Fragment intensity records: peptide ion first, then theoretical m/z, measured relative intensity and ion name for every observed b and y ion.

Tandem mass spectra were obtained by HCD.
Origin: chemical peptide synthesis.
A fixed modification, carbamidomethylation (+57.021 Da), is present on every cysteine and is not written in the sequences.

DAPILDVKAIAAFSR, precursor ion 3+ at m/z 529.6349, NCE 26
187.071	206 <b2>
284.124	59 <b3>
409.219	59 <y3>
432.259	29 <y8^2>
480.257	118 <y4>
481.793	264 <y9^2>
539.306	118 <y10^2>
551.294	206 <y5>
595.848	470 <y11^2>
652.390	206 <y12^2>
664.378	59 <y6>
700.917	999 <y13^2>
735.415	88 <y7>

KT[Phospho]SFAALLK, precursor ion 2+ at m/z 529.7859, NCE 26
147.113	755 <y1>
260.197	466 <y2>
310.116	289 <b2>
373.281	178 <y3>
400.191	22 <b7^2>
444.318	89 <y4>
515.355	133 <y5>
615.254	44 <b5>
662.424	178 <y6>
686.291	200 <b6>
749.456	999 <y7>
799.375	488 <b7>
912.459	289 <b8>
930.470	311 <y8>

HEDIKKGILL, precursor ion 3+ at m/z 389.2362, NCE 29
132.102	629 <y1>
245.186	130 <y2>
267.109	290 <b2>
376.208	90 <b6^2>
382.136	999 <b3>
392.786	330 <y7^2>
404.719	90 <b7^2>
461.261	519 <b8^2>
495.220	130 <b4>
517.803	539 <b9^2>
543.386	100 <y5>
623.315	70 <b5>
671.481	160 <y6>
751.410	40 <b6>
808.431	30 <b7>
921.515	20 <b8>

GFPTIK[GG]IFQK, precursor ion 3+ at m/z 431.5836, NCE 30
147.113	589 <y1>
205.097	430 <b2>
275.171	260 <y2>
389.235	80 <y5^2>
422.240	719 <y3>
445.777	70 <y6^2>
535.324	599 <y4>
544.827	999 <y8^2>
777.462	579 <y5>
890.546	480 <y6>
991.594	689 <y7>

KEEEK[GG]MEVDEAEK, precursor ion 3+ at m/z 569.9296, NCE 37
147.113	360 <y1>
258.145	430 <b2>
276.155	320 <y2>
347.193	519 <y3>
387.187	120 <b3>
476.235	480 <y4>
516.230	290 <b4>
591.262	999 <y5>
690.330	939 <y6>
758.368	210 <b5>
819.373	859 <y7>
889.408	80 <b6>
950.414	390 <y8>
1018.451	120 <b7>

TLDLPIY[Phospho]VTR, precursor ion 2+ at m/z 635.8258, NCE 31
175.119	20 <y1>
215.139	190 <b2>
276.167	20 <y2>
330.166	589 <b3>
375.235	10 <y3>
414.704	280 <y6^2>
443.250	20 <b4>
471.246	30 <y7^2>
618.265	50 <y4>
731.349	50 <y5>
828.402	999 <y6>
941.486	150 <y7>
1056.513	320 <y8>

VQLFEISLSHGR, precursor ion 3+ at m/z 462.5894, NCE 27
175.119	30 <y1>
185.103	20 <y3^2>
228.134	869 <b2>
228.619	50 <y4^2>
232.140	110 <y2>
285.161	40 <y5^2>
328.677	140 <y6^2>
341.218	120 <b3>
369.199	180 <y3>
385.219	240 <y7^2>
449.741	250 <y8^2>
456.231	500 <y4>
488.287	20 <b4>
523.275	689 <y9^2>
569.315	280 <y5>
579.817	999 <y10^2>
617.329	50 <b5>
643.846	140 <y11^2>
656.347	919 <y6>
730.413	10 <b6>
769.432	430 <y7>
898.474	380 <y8>
1045.542	110 <y9>

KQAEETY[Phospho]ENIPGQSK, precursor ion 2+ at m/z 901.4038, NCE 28
234.145	50 <y2>
257.161	20 <b2>
328.198	30 <b3>
419.225	50 <y4>
457.241	60 <b4>
516.278	999 <y5>
586.283	30 <b5>
629.362	30 <y6>
743.405	20 <y7>
828.351	20 <b14^2>
1059.403	30 <b8>
1115.477	20 <y9>
1173.446	90 <b9>
1216.525	90 <y10>
1286.530	400 <b10>
1545.647	100 <y13>

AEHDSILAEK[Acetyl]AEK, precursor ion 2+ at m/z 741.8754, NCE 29
147.113	60 <y1>
201.087	30 <b2>
276.155	50 <y2>
338.146	180 <b3>
347.193	80 <y3>
453.173	150 <b4>
517.298	100 <y4>
540.205	110 <b5>
568.783	20 <b10^2>
641.836	999 <y11^2>
646.341	90 <y5>
653.289	130 <b6>
706.357	80 <y12^2>
717.378	190 <y6>
766.373	130 <b7>
830.462	310 <y7>
837.410	50 <b8>
943.546	130 <y8>
966.453	50 <b9>
1030.578	270 <y9>
1136.558	60 <b10>
1145.605	340 <y10>
1207.595	30 <b11>
1282.664	40 <y11>
1336.638	30 <b12>

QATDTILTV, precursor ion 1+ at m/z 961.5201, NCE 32
200.103	586 <b2>
219.134	152 <y2>
301.151	348 <b3>
416.178	803 <b4>
517.225	999 <b5>
630.309	673 <b6>
743.393	261 <b7>

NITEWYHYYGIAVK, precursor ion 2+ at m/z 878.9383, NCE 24
147.113	428 <y1>
228.134	428 <b2>
246.181	285 <y2>
317.218	285 <y3>
329.182	143 <b3>
650.387	143 <y6>
664.291	143 <b10^2>
714.851	285 <y11^2>
765.375	999 <y12^2>
807.367	143 <b6>
813.451	428 <y7>
950.509	571 <y8>
1113.573	428 <y9>
1270.553	428 <b9>
1299.652	571 <y10>
1529.742	571 <y12>
1610.764	285 <b13>

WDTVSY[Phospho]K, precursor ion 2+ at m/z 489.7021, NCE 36
147.113	230 <y1>
302.114	90 <b2>
390.142	539 <y2>
477.174	999 <y3>
576.243	280 <y4>
677.291	300 <y5>
792.318	230 <y6>

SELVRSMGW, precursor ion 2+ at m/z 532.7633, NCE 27
205.097	210 <y1>
217.082	669 <b2>
262.119	330 <y2>
330.166	190 <b3>
424.726	130 <y7^2>
429.234	20 <b4>
480.191	20 <y4>
585.336	70 <b5>
636.292	350 <y5>
672.367	40 <b6>
735.361	569 <y6>
803.408	320 <b7>
848.445	999 <y7>
860.429	310 <b8>
977.487	20 <y8>